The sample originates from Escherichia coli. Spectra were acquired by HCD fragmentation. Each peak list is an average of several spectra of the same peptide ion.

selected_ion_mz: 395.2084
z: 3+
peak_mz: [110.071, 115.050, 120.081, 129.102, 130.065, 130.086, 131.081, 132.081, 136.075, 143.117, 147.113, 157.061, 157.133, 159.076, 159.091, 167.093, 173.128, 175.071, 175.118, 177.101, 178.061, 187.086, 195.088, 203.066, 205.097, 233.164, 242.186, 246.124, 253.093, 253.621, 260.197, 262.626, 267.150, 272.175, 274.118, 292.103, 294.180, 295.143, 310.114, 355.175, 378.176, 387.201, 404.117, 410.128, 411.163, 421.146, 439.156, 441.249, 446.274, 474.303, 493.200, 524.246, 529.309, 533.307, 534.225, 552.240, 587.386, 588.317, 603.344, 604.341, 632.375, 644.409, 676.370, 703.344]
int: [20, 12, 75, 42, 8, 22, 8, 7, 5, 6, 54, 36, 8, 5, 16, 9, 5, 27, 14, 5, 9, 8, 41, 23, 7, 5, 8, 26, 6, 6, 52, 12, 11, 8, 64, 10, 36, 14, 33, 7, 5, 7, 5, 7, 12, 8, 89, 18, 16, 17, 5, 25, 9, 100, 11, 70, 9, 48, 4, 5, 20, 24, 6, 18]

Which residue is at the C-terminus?
Lysine (K).

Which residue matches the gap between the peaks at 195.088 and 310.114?
A difference of 115.026 is observed; it matches aspartate (D), residue mass 115.027.

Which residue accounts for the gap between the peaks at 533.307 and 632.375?
The gap equals 99.068 and corresponds to valine (V), which has a residue mass of 99.068.

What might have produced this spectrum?
  GHDELVSWLK (0.99)

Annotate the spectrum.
{"y4": 533.31, "b4": 439.16, "b5": 552.24, "internal SW": 274.12, "y1": 147.11, "y2": 260.20, "y1-H2O": 129.10, "b2": 195.09, "b3": 310.11, "internal SW-CO": 246.12, "a5": 524.25, "y1-NH3": 130.09, "y5": 632.38, "imm(H)": 110.07, "y3": 446.27, "imm(W)": 159.09, "a4": 411.16, "b5-H2O": 534.23, "b3-H2O": 292.10, "a2": 167.09, "y2-H2O": 242.19, "b4-H2O": 421.15, "internal SWL": 387.20, "internal HD": 253.09}